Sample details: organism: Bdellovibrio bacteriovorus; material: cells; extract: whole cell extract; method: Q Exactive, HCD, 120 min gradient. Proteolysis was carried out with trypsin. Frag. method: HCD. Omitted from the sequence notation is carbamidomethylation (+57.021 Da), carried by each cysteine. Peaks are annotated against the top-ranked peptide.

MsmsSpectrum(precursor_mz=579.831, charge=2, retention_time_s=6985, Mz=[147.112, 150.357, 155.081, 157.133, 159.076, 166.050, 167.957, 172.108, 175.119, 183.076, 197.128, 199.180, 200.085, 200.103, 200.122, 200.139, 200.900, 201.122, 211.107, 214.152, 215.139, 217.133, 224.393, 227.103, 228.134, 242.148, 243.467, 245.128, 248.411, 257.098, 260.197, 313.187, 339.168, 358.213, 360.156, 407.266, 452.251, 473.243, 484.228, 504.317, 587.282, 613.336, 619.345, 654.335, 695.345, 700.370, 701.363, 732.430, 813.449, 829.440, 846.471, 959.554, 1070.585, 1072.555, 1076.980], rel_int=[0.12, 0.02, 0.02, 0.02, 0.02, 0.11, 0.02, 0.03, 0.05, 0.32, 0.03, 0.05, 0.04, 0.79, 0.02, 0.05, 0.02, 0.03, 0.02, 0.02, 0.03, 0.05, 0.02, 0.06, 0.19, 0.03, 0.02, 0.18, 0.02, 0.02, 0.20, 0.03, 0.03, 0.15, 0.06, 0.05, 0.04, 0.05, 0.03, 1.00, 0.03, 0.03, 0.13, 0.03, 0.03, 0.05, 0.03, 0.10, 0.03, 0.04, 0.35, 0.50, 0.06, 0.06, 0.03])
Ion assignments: 147.112 [y1] | 260.197 [y2] | 407.266 [y3] | 504.317 [y4] | 619.345 [y5] | 732.430 [y6] | 846.471 [y7] | 959.554 [y8] | 200.103 [b2] | 313.187 [b3] | 829.440 [y7-NH3] | 1070.585 [y9-NH3] | 183.076 [b2-NH3] | 172.108 [a2] | 200.139 [internal-IN-CO] | 217.133 [internal-PF-CO] | 228.134 [internal-IN] | 242.148 [internal-QI] | 245.128 [internal-PF] | 358.213 [internal-PFL] | 360.156 [internal-DPF] | 473.243 [internal-IDPF]
Sequence: AQINIDPFLK
Probability: 0.99
Molecular formula: C54H87N13O15; Share of listed intensity explained: 80%; Bonds covered: 8 of 9; Protein match: Translocation/assembly module TamB (B9G79_06800, A0A1Z3N775); Location: 115-124; Protein's organism: Bdellovibrio bacteriovorus